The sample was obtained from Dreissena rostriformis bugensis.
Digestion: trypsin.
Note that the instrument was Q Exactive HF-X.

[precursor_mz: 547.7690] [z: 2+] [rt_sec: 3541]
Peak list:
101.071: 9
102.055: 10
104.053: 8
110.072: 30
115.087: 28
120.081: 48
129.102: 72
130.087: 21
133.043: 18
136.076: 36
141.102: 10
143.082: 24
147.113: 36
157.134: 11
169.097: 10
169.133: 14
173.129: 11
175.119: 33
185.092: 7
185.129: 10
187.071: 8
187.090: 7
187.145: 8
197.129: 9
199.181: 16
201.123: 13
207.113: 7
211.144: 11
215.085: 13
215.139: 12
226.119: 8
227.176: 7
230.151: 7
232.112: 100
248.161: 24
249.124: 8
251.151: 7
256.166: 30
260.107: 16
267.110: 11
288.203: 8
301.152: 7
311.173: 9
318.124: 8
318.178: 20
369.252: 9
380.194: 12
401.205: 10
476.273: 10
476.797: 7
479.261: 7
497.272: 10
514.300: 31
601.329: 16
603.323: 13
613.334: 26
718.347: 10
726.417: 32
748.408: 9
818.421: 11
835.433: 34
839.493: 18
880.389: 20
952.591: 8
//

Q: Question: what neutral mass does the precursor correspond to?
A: The calculation (m/z − 1.00728) × 2 returns 1093.523 Da.

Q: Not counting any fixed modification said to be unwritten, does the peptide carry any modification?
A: Yes. Modification list: carbamidomethylation on C1.

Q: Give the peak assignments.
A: 147.113 -> y1, 318.178 -> y3, 514.300 -> y5, 601.329 -> y6, 748.408 -> y7, 835.433 -> y8, 260.107 -> b2, 129.102 -> y1-H2O, 130.087 -> y1-NH3, 301.152 -> y3-NH3, 497.272 -> y5-NH3, 133.043 -> a1, 232.112 -> a2, 311.173 -> internal-PVN, 120.081 -> imm(F)

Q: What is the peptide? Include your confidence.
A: C[+57.0215]VSFSPVNGK, firm

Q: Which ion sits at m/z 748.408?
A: Ion: y7. m/z: 748.408. Corresponds to the last 7 residues (FSPVNGK), charge 1+.

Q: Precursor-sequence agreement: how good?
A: The computed m/z is 547.7686; the error is therefore +0.7 ppm.